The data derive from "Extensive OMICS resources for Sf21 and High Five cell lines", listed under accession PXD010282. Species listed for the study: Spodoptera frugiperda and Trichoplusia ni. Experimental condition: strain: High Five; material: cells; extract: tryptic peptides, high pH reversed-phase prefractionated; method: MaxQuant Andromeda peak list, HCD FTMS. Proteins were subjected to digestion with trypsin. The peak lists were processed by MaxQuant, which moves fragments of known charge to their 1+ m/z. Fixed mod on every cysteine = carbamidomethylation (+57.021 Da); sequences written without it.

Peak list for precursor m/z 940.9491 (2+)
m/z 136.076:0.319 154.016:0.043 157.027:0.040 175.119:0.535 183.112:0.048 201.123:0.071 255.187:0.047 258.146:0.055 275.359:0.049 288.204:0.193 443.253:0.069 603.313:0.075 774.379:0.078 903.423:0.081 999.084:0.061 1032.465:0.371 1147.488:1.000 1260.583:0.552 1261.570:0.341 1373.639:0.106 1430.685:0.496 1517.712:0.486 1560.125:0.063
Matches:
1. VTYSGLLDEETAYTYR (prob. 99%)
Modifications: none
Elemental formula: C84H125N19O30
Bond coverage: 9 of 15
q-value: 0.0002
Neutral mass: 1879.884 Da
Residues the ladder does not order: V1-T2, G5-L6, T11-Y15
Fragment assignments:
175.119: y1
774.379: y6
903.423: y7
1032.465: y8
1147.488: y9
1260.583: y10
1430.685: y12
1517.712: y13
201.123: b2
183.112: b2-H2O
603.313: b6-H2O
258.146: int. SGL
136.076: imm(Y)